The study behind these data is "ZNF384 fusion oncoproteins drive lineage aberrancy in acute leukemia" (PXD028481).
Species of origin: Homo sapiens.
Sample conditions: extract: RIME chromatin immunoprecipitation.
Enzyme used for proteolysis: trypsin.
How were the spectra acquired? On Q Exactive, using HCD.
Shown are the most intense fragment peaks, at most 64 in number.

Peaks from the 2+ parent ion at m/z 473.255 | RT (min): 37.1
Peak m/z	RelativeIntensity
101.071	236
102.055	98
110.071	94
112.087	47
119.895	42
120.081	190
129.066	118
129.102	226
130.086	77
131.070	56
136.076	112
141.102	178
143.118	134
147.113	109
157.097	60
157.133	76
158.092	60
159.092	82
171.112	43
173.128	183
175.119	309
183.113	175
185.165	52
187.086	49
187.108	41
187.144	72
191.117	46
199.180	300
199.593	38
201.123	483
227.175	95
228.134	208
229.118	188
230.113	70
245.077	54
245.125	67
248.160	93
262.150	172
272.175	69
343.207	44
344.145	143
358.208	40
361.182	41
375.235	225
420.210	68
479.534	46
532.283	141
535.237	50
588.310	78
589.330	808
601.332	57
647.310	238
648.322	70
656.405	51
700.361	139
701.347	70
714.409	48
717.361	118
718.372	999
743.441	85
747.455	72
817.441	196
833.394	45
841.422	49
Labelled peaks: y1 +R = 175.119, y2 +S = 262.150, y3 +I = 375.235, y5 +DV = 589.330, y6 +E = 718.372, y7 +V = 817.441, b2 +GA = 129.066, b3 +V = 228.134, y1-NH3 = 158.092, y2-NH3 = 245.125, y3-NH3 = 358.208, y6-H2O = 700.361, y6-NH3 = 701.347, a2 = 101.071, internal AV-CO = 143.118, internal AV = 171.112, internal IS-CO = 173.128, internal IS-H2O = 183.113, internal IS = 201.123, internal VE = 229.118, internal ED = 245.077, internal VED = 344.145, Imm-E = 102.055, Imm-R-NH3 = 112.087
Suggested sequence: GAVEDVISR [99%]
PTMs: none
Formula: C39H68N12O15
Share of listed intensity explained: 60%
Cleavages seen: 6 of 8
Protein's organism: Homo sapiens
Order taken from the database: G1-A2, D5-V6